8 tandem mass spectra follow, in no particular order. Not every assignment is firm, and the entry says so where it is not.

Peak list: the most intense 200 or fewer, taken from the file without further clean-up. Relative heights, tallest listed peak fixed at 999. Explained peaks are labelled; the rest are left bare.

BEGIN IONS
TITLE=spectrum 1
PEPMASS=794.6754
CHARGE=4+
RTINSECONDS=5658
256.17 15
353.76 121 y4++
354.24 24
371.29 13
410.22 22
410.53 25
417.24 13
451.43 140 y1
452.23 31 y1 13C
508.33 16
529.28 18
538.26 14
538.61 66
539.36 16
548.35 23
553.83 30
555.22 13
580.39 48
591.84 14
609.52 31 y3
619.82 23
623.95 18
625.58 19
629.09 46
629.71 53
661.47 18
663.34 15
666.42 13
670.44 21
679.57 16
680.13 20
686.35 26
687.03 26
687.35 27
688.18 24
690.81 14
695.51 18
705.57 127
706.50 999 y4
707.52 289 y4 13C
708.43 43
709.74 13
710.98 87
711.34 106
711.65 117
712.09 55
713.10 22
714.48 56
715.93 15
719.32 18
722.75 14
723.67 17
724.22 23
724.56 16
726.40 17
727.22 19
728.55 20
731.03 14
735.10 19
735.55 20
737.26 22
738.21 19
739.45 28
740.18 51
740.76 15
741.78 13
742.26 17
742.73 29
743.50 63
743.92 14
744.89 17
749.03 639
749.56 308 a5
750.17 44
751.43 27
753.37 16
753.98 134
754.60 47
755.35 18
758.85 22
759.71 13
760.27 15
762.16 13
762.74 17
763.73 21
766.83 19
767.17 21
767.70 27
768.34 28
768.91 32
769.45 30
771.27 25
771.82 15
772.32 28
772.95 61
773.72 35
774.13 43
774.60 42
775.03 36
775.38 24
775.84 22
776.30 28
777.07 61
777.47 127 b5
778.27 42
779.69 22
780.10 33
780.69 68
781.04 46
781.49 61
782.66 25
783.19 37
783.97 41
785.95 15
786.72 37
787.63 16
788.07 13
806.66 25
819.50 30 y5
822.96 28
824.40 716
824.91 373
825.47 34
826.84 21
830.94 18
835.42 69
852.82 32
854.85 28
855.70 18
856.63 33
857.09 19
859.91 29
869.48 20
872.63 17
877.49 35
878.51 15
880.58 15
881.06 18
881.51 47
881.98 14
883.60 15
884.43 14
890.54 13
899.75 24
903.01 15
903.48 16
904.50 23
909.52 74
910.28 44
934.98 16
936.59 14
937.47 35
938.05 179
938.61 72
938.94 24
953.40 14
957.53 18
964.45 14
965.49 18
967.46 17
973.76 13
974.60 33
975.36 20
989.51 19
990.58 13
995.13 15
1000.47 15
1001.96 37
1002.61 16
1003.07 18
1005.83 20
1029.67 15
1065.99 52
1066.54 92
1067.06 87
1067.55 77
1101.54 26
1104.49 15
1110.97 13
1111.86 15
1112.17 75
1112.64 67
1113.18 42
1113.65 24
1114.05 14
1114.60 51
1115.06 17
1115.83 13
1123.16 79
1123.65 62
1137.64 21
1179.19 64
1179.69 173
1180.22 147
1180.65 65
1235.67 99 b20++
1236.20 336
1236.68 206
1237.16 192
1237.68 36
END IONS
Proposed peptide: (tmtpro)-NGPGFHNDIDSNSTIQEILIPASK(tmtpro) (prob. 98%)
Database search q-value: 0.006 | Organism: Homo sapiens | Order taken from the database: N1-F5, H6-L19, A22-S23

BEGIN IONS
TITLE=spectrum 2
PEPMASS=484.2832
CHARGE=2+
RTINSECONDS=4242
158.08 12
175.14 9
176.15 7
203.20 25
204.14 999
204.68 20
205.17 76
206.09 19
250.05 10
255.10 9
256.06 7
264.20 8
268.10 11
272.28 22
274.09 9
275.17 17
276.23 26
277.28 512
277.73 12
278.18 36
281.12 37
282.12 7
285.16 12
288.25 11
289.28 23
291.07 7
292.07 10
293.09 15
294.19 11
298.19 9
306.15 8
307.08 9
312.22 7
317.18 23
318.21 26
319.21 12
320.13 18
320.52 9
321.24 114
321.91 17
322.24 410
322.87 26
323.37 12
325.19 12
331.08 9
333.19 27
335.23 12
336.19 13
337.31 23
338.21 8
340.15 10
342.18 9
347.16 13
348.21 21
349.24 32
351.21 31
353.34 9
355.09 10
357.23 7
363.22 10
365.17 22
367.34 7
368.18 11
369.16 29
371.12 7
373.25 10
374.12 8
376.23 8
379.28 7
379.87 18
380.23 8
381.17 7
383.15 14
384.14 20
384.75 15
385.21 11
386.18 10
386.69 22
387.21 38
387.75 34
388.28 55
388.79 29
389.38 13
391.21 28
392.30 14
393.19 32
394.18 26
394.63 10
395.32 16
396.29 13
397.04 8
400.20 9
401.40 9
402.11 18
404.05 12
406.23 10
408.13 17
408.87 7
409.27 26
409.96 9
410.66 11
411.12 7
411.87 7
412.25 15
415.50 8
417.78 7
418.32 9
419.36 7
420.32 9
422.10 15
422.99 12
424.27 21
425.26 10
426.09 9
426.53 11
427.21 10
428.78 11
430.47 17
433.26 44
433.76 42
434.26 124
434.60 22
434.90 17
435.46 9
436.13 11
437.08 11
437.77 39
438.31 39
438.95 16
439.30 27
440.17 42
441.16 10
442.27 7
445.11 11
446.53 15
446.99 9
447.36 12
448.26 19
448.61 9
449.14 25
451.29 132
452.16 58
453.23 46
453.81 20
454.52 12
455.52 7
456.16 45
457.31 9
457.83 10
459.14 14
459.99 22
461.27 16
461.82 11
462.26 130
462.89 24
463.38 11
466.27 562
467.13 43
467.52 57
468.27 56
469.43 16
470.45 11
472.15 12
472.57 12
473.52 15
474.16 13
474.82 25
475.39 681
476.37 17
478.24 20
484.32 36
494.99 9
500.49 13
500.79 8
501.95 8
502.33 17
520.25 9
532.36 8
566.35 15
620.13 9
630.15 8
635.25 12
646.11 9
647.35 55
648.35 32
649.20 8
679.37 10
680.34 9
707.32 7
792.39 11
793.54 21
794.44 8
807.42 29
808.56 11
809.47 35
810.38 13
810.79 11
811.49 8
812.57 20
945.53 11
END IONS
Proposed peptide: none found

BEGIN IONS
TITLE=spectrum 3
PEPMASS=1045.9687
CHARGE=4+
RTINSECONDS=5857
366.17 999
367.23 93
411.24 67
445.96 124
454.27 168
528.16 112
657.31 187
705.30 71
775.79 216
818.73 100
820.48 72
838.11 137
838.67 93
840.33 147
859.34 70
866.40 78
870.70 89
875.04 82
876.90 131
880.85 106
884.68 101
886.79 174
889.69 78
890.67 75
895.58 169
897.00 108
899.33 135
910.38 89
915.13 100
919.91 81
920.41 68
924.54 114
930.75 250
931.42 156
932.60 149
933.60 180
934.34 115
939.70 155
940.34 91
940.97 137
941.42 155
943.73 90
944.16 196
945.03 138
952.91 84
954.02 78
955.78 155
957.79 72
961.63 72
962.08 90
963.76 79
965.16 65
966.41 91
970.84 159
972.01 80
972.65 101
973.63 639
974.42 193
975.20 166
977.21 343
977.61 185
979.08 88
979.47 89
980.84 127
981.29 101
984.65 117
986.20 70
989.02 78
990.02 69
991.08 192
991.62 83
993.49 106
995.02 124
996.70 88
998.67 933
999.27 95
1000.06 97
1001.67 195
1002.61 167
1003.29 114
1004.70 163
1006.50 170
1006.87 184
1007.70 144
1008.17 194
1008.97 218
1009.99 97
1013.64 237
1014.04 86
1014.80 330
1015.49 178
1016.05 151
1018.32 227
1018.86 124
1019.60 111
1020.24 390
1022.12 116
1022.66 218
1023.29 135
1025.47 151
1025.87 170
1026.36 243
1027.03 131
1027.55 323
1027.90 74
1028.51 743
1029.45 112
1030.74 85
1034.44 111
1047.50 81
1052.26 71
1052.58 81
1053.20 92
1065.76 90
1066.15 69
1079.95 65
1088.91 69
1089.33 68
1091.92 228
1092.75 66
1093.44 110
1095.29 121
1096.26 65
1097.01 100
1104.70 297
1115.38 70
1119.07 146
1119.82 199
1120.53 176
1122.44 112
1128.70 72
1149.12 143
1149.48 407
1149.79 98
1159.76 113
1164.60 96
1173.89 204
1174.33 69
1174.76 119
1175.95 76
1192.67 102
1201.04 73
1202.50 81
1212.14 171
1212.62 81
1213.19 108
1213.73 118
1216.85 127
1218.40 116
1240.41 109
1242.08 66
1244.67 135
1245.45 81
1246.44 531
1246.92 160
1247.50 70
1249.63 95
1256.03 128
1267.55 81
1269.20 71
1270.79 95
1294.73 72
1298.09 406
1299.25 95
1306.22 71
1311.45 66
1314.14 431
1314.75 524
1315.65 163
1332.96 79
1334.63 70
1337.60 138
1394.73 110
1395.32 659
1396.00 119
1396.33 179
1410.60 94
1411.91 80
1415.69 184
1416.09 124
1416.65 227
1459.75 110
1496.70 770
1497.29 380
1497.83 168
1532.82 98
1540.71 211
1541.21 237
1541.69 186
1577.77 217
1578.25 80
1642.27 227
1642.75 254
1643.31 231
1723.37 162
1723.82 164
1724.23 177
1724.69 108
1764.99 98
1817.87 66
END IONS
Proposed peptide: unknown

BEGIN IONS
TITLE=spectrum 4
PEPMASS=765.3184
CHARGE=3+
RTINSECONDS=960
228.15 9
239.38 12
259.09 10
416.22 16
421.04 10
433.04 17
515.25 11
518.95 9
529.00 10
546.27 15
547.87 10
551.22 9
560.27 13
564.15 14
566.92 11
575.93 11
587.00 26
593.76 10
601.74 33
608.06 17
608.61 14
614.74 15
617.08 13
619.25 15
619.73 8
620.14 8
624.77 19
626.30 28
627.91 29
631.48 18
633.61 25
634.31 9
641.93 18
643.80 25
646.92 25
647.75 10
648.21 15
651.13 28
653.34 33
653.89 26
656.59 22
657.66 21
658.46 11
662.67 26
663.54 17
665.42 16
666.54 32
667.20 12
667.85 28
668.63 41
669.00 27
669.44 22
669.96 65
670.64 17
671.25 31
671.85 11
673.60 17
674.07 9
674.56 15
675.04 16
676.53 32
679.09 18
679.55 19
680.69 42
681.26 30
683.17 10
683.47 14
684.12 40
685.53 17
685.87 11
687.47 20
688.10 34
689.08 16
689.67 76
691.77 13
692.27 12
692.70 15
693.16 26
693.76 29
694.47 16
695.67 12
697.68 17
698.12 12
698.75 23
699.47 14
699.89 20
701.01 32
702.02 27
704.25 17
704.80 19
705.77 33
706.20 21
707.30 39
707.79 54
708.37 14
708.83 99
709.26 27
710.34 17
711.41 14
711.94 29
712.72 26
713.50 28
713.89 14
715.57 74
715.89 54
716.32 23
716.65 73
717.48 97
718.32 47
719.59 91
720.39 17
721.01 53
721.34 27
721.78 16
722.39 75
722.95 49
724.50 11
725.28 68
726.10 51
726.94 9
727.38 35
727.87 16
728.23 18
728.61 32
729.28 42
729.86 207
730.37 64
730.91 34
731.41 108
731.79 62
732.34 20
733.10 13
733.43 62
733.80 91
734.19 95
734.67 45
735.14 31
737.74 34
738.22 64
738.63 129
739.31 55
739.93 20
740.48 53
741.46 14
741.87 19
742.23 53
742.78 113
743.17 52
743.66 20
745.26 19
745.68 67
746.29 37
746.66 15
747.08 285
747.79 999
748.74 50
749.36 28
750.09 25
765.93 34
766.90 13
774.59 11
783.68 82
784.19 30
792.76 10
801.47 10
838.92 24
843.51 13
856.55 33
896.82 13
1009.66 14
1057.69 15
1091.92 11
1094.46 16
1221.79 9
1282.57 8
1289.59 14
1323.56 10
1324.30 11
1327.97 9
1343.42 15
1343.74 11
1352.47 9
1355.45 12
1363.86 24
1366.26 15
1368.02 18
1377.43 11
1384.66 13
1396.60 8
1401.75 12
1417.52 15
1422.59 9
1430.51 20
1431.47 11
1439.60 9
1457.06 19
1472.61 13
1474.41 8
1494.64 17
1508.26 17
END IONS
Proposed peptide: none found

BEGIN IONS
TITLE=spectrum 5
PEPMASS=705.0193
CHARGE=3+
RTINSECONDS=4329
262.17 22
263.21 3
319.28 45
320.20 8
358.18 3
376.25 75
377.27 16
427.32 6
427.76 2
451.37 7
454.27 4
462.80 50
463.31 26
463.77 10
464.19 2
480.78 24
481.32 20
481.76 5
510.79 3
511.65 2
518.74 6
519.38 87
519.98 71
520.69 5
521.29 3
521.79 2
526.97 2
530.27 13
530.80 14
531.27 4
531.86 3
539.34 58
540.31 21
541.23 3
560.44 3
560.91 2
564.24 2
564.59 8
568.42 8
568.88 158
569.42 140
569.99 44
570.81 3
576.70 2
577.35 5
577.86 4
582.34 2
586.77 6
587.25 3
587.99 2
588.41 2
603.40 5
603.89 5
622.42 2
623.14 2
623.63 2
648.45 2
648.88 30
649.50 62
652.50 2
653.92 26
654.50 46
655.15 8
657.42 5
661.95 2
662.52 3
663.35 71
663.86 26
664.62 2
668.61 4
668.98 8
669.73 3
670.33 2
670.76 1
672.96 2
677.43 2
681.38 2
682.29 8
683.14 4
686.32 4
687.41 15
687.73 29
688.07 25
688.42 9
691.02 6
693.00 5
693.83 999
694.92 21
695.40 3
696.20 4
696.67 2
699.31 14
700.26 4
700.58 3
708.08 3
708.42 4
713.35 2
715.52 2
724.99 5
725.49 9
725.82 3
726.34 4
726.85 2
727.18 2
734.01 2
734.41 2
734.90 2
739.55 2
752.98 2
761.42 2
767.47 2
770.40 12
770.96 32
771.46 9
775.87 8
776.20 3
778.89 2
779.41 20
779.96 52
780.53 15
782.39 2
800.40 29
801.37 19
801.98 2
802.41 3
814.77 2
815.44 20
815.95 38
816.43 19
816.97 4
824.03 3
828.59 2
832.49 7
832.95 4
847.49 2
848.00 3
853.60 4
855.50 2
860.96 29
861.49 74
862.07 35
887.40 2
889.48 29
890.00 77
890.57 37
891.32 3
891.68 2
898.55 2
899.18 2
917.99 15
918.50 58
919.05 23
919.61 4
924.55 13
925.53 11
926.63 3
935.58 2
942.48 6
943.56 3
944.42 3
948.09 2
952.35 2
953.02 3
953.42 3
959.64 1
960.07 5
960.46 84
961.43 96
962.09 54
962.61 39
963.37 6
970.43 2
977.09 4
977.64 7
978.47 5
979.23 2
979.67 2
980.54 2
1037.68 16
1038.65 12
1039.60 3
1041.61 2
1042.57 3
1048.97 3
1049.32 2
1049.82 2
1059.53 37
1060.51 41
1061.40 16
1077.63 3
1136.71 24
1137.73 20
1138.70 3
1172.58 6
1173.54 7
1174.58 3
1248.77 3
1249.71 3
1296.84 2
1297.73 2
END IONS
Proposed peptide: unknown

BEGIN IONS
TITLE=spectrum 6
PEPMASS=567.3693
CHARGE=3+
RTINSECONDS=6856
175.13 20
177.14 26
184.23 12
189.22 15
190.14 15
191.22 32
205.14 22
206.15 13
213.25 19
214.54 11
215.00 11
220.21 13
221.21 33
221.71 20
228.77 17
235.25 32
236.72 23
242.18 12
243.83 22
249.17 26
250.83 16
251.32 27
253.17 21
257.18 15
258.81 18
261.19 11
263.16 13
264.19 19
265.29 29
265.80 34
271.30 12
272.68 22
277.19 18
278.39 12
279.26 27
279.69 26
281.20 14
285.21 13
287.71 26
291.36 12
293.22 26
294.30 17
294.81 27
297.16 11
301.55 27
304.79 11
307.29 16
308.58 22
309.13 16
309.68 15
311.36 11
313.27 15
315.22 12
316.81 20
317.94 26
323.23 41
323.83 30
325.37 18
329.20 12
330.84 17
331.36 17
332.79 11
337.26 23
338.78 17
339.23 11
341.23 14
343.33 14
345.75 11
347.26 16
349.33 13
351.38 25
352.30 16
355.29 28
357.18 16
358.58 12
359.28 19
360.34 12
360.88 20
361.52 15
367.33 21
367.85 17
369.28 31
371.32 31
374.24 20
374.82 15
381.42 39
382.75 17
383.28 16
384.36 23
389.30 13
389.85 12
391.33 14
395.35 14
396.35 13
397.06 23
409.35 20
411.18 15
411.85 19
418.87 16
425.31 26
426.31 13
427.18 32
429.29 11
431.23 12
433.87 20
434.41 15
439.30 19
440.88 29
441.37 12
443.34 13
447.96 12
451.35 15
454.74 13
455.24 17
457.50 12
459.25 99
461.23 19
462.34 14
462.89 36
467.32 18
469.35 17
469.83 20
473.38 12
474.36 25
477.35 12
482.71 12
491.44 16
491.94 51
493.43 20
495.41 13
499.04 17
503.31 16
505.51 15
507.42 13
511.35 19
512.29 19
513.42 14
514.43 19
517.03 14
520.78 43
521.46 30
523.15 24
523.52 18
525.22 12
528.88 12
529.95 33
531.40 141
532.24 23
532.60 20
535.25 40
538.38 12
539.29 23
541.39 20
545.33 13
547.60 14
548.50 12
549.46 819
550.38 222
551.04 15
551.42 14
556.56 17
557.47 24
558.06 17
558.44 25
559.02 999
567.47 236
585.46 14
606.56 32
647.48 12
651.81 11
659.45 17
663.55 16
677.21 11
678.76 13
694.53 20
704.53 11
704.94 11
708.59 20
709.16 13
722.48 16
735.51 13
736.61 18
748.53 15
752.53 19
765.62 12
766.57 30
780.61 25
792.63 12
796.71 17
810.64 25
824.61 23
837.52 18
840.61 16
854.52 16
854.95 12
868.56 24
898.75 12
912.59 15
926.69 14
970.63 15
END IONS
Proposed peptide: no reliable match

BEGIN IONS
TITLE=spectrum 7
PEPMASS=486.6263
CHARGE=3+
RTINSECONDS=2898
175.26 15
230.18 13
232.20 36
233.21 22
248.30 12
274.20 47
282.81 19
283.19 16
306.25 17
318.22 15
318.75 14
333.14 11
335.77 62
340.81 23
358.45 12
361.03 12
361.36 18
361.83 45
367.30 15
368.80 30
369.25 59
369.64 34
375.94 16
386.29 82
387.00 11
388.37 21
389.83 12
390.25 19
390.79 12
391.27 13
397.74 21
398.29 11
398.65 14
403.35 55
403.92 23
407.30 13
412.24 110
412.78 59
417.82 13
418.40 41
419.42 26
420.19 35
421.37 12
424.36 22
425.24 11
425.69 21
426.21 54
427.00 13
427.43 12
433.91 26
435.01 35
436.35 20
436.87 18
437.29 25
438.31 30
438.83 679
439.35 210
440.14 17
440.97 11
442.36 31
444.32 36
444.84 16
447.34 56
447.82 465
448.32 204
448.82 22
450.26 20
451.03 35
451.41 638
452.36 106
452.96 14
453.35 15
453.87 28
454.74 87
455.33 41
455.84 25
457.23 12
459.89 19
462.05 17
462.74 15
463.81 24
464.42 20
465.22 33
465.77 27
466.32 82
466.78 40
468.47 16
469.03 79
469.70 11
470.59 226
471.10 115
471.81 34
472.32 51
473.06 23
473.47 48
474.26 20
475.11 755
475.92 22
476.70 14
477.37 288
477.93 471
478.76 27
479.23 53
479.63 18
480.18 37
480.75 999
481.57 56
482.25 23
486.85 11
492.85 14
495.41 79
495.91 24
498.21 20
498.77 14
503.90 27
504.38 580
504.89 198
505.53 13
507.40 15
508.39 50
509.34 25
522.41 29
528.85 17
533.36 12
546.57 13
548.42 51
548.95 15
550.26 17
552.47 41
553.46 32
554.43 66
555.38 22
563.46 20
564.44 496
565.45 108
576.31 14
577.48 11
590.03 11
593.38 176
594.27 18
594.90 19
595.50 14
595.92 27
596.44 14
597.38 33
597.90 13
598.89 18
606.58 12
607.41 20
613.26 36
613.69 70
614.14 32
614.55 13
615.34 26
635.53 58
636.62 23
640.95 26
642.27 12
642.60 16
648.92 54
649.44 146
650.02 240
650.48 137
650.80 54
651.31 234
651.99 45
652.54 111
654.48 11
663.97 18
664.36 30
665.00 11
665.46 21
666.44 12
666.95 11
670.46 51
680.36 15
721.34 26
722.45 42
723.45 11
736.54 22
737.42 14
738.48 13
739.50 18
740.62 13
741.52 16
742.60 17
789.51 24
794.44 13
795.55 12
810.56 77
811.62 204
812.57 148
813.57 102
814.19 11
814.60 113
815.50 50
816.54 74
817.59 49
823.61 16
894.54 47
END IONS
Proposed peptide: no reliable match

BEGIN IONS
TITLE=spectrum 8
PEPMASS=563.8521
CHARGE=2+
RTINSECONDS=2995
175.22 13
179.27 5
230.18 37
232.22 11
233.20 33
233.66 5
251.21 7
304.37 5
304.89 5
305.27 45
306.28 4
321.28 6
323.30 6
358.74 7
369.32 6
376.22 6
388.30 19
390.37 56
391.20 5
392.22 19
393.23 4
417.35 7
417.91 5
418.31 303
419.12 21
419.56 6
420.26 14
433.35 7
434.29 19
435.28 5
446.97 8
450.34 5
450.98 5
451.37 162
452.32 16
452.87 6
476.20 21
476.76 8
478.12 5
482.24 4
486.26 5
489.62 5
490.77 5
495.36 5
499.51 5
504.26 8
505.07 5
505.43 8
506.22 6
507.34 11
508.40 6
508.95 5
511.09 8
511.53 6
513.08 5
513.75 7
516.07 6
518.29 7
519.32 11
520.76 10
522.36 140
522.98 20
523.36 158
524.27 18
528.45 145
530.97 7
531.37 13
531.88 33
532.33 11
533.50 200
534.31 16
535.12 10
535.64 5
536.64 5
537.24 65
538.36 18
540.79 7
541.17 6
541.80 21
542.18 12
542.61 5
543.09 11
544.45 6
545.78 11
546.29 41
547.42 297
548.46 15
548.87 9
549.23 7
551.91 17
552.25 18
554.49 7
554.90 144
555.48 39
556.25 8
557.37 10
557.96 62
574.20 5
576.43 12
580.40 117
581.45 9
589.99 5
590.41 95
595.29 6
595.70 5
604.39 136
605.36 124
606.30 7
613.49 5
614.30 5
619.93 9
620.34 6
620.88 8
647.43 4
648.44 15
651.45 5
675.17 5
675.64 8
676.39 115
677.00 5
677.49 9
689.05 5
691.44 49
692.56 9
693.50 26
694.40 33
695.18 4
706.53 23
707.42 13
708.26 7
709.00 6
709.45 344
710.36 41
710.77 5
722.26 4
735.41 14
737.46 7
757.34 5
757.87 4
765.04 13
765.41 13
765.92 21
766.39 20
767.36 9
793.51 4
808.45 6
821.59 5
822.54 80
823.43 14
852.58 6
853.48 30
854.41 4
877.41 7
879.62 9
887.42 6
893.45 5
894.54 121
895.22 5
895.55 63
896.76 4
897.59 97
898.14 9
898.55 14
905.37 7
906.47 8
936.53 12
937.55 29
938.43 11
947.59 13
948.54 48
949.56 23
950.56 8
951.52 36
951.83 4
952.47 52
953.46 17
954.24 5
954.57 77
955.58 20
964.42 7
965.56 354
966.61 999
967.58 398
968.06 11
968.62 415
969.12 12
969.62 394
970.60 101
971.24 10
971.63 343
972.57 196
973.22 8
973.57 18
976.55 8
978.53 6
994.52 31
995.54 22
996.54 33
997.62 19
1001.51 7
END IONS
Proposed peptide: unknown

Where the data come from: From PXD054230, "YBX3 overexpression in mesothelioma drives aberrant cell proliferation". Material from Homo sapiens was analysed. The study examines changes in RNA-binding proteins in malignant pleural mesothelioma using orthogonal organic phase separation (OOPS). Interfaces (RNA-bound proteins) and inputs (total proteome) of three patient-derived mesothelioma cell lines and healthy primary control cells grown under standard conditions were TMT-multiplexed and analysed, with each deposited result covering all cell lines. Conditions of this sample: material: cultured cells; extract: OOPS interface (RNA-bound proteins); mixed conditions: mesothelioma patient-derived cell lines 7T, 8T, 13T and healthy primary control cells. Digestion was done with trypsin. Recorded with CID fragmentation (instrument: Orbitrap Fusion Lumos). Fragment m/z values are accurate only to about 0.5.